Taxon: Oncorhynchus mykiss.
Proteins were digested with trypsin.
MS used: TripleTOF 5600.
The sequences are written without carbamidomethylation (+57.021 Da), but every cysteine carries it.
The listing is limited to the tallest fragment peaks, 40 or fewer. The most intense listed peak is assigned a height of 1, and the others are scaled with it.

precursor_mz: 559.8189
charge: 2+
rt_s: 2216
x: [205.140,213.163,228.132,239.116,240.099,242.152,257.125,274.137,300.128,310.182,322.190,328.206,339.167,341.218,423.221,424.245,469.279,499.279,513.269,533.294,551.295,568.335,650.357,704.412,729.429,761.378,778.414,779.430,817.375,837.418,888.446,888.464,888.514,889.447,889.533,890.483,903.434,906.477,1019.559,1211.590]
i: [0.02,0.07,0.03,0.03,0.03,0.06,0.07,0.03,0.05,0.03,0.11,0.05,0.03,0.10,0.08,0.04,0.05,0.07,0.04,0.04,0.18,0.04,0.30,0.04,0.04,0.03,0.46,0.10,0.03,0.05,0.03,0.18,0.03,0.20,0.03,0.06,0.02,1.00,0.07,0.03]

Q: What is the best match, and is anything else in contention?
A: VIQQVQTFR [secure]

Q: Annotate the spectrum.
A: [(322.190, "y2"), (551.295, "y4"), (650.357, "y5"), (778.414, "y6"), (906.477, "y7"), (1019.559, "y8"), (213.163, "b2"), (341.218, "b3"), (469.279, "b4"), (568.335, "b5"), (888.464, "y7-H2O"), (889.447, "y7-NH3"), (779.430, "b7-H2O"), (228.132, "internal QV"), (242.152, "internal IQ"), (257.125, "internal QQ")]

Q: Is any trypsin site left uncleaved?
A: None.

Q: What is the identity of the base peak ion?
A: For m/z 906.477, the assignment is y7: the last 7 residues (QQVQTFR), charge 1+.